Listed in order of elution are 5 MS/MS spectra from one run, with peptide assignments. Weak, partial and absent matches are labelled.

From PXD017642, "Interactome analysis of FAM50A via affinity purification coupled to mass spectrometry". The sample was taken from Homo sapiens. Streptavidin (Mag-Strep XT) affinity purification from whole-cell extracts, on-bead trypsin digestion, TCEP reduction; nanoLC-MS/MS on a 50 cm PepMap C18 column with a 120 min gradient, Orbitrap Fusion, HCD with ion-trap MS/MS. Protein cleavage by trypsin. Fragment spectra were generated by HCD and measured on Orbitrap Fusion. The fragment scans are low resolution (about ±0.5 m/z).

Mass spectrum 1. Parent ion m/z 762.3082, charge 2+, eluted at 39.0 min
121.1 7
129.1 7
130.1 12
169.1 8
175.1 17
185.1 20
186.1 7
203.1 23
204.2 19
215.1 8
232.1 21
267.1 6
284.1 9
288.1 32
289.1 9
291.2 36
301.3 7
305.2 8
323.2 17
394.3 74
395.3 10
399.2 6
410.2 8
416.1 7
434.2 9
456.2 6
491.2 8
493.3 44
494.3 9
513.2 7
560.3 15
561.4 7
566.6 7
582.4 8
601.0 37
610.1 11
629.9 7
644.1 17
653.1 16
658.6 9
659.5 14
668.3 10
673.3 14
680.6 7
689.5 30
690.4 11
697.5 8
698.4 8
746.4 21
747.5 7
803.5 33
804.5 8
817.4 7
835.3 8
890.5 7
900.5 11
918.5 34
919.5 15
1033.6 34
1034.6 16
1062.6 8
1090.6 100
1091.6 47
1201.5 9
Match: DSCQGDS[+27.9949]GGPVVCSGK (0.40); none of these (0.60)
Peak assignments: 1090.6 [y12], 394.3 [y4], 1091.6 [y12 isotope], 493.3 [y5], 601.0 [y13-H2O++], 291.2 [y3], 918.5 [y10], 1033.6 [y11], 803.5 [y9], 288.1 [b3-H2O], 689.5 [y7], 203.1 [b2], 746.4 [y8], 185.1 [b2-H2O], 175.1 [a2], 1034.6 [y11 isotope], 919.5 [y10 isotope], 130.1 [y1-NH3], 900.5 [y10-H2O], 690.4 [y7 isotope], 610.1 [y13++], 395.3 [y4 isotope], 494.3 [y5 isotope], 434.2 [b4], 1201.5 [y13-NH3], 835.3 [b9], 804.5 [y9 isotope], 491.2 [b5], 747.5 [y8 isotope], 129.1 [y1-H2O], 817.4 [b9-H2O], 416.1 [b4-H2O]

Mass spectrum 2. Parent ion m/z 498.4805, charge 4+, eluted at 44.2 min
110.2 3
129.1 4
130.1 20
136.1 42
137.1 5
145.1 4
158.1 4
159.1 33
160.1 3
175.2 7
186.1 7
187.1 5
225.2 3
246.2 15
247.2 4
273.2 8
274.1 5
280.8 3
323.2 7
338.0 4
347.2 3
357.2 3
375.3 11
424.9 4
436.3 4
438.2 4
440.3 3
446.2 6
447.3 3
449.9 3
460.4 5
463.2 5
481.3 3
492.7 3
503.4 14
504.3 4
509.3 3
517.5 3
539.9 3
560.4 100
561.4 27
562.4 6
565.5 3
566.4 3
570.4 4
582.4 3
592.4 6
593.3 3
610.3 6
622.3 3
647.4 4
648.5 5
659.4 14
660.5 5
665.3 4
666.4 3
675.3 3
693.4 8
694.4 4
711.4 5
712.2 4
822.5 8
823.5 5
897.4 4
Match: NAHS[+27.9949]ATTWSGQYVGGAEAR (0.55); NAHSAT[+27.9949]TWSGQYVGGAEAR (0.25); NAHSATT[+27.9949]WSGQYVGGAEAR (0.05); none of these (0.15)
Peak assignments under the best match: 560.4 [y6], 136.1 [immonium Y], 159.1 [immonium W], 561.4 [y6 isotope], 246.2 [y2], 659.4 [y7], 503.4 [y5], 375.3 [y3], 822.5 [y8], 693.4 [b7-H2O], 186.1 [b2], 323.2 [b3], 175.2 [y1], 610.3 [b6], 711.4 [b7], 660.5 [y7 isotope], 823.5 [y8 isotope], 897.4 [b8], 438.2 [b4], 357.2 [y3-H2O], 110.2 [immonium H], 509.3 [b5]

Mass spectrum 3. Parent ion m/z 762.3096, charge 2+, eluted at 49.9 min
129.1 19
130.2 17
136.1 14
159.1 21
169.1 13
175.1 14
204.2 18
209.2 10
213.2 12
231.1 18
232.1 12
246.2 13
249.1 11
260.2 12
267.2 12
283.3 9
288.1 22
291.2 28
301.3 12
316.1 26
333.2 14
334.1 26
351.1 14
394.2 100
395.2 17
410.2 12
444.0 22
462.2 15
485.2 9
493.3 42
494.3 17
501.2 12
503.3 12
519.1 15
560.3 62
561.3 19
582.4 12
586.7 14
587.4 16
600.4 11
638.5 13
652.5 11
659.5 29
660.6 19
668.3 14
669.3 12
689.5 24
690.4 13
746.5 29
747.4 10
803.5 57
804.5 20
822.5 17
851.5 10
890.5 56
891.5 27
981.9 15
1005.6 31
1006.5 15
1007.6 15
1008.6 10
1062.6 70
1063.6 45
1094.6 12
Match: [+27.9949]-DSCQGDSGGPVVCSGK (0.25); DS[+27.9949]CQGDSGGPVVCSGK (0.10); none of these (0.65)
Peak assignments under the best match: 394.2 [y4], 1062.6 [y12], 803.5 [y9], 890.5 [y10], 1063.6 [y12 isotope], 493.3 [y5], 1005.6 [y11], 746.5 [y8], 291.2 [y3], 891.5 [y10 isotope], 334.1 [b3], 316.1 [b3-H2O], 689.5 [y7], 804.5 [y9 isotope], 129.1 [y1-H2O], 204.2 [y2], 231.1 [b2], 494.3 [y5 isotope], 395.2 [y4 isotope], 519.1 [b5], 1006.5 [y11 isotope], 462.2 [b4], 690.4 [y7 isotope], 503.3 [y11++], 501.2 [b5-H2O], 747.4 [y8 isotope]

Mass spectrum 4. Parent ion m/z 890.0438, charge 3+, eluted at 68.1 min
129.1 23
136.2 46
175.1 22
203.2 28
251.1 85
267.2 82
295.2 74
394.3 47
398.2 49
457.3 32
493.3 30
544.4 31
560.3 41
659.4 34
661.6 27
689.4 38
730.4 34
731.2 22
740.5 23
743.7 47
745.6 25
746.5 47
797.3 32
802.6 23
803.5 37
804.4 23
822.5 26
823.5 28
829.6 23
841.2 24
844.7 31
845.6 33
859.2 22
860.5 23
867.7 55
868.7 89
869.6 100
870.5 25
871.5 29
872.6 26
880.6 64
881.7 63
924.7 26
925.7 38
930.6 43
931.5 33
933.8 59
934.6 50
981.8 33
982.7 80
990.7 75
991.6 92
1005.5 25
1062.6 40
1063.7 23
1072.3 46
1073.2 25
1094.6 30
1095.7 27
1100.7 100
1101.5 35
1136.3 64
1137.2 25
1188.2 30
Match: M[+15.9949]FCAGYLEGGKDSCQGDSGGPVVCSGK (0.90)
Peak assignments: 869.6 [y19++], 1100.7 [y23++], 267.2 [a2], 990.7 [y21++ or b20++], 295.2 [b2], 1136.3 [y24++], 933.8 [b18++ or y20++], 398.2 [b3], 394.3 [y4], 746.5 [y8], 1072.3 [y22++], 136.2 [immonium Y], 1062.6 [y12], 689.4 [y7], 803.5 [y9], 493.3 [y5], 823.5 [b16-H2O++], 924.7 [b18-H2O++], 1005.5 [y11], 841.2 [y18++ or y26+++], 1063.7 [y12 isotope], 860.5 [y19-H2O++], 804.4 [y9 isotope], 129.1 [y1-H2O]

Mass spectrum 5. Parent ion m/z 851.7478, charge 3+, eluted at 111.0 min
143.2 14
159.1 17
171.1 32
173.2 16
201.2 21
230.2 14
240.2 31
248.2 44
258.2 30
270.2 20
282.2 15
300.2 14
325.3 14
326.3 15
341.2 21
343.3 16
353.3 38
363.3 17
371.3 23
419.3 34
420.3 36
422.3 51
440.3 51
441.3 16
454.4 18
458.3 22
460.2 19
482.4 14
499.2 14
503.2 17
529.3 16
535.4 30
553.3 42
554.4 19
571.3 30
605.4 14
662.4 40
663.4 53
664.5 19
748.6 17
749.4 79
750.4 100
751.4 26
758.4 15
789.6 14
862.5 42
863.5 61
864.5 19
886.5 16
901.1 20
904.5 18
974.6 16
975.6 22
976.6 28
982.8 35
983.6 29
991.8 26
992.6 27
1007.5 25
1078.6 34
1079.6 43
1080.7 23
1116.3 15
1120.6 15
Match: VASISLPTSCASAGTQCLISGWGN[+0.9840]TK (0.80); none of these (0.20)
Peak assignments: 750.4 [y7], 863.5 [y8], 663.4 [y6], 440.3 [b5-H2O], 248.2 [y2], 1079.6 [y10], 353.3 [b4-H2O], 420.3 [y4], 171.1 [b2], 240.2 [b3-H2O], 571.3 [b6], 258.2 [b3], 976.6 [y9], 751.4 [y7 isotope], 371.3 [b4], 1080.7 [y10 isotope], 458.3 [b5], 864.5 [y8 isotope], 664.5 [y6 isotope], 363.3 [y3], 159.1 [immonium W], 974.6 [b21++], 441.3 [b5-H2O isotope], 343.3 [a4], 143.2 [a2], 230.2 [a3 or y2-H2O]